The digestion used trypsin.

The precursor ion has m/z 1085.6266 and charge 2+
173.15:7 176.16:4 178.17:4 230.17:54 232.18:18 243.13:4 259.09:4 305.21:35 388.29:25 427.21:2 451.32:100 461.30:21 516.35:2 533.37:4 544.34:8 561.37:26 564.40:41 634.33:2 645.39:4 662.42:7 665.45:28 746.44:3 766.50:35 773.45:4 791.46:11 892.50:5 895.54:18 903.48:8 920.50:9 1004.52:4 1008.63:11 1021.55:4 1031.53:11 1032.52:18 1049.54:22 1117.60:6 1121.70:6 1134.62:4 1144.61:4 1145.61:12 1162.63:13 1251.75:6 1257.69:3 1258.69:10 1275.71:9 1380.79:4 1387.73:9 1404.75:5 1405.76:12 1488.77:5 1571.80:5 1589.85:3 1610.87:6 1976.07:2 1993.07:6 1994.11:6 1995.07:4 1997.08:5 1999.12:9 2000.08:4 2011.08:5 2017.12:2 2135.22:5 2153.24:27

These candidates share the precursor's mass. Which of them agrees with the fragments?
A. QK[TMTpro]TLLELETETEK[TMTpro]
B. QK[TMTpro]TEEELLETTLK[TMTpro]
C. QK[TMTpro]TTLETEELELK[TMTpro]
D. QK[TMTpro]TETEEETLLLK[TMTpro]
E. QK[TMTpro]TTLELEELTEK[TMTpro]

B
b and y ions matched in the spectrum: 3 for A, 15 for B, 4 for C, 7 for D and 3 for E.

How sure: 0.99
Annotated peaks:
y1 451.32
y2 564.40
y3 665.45
y4 766.50
y5 895.54
y6 1008.63
y7 1121.70
b2 561.37
b3 662.42
b4 791.46
b5 920.50
b6 1049.54
b7 1162.63
b8 1275.71
b9 1404.75
b2-NH3 544.34
b3-NH3 645.39
b4-H2O 773.45
b5-NH3 903.48
b6-H2O 1031.53
b6-NH3 1032.52
b7-H2O 1144.61
b7-NH3 1145.61
b8-H2O 1257.69
b8-NH3 1258.69
b9-NH3 1387.73
b10-NH3 1488.77
a2 533.37
a5 892.50
a6 1021.55
internal EL 243.13
internal EE 259.09
cleaved tag 305.21